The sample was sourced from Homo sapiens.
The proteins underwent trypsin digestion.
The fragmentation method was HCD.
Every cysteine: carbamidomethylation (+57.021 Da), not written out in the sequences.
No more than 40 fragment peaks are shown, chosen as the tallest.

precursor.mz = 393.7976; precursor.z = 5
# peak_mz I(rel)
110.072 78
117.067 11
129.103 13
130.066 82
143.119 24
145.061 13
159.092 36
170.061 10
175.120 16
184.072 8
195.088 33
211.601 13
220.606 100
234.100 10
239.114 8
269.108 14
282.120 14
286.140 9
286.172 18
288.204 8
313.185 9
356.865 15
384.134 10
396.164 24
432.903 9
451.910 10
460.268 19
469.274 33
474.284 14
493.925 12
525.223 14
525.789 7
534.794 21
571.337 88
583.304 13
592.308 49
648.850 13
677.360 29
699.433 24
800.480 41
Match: HGSWGSGLDMHTKPWIR 99%
Mods: none; Formula: C88H129N27O23S; Precursor mass error: +2.1 ppm; Bond coverage: 14 of 16; Source protein: S-methylmethionine--homocysteine S-methyltransferase BHMT2 (BHMT2, Q9H2M3); Location: 319-335; Taxon: Homo sapiens; Precursor neutral mass: 1963.952 Da; Stretches of unproven order: H1-G2, W4-G5
Fragment assignments: {"H immonium": 110.072, "internal GS-CO": 117.067, "internal GS": 145.061, "W immonium": 159.092, "y1": 175.120, "b2": 195.088, "internal HT": 239.114, "internal MH": 269.108, "b3": 282.120, "internal GLD": 286.140, "y4^2+": 286.172, "y2": 288.204, "y7^3+": 313.185, "y8^3+": 356.865, "internal DMH": 384.134, "y10^3+": 432.903, "y11^3+": 451.910, "y7-H2O^2+": 460.268, "y7^2+": 469.274, "y3": 474.284, "b5": 525.223, "y8-H2O^2+": 525.789, "y8^2+": 534.794, "y4": 571.337, "y9-H2O^2+": 583.304, "y9^2+": 592.308, "y10^2+": 648.850, "y11^2+": 677.360, "y5": 699.433, "y6": 800.480}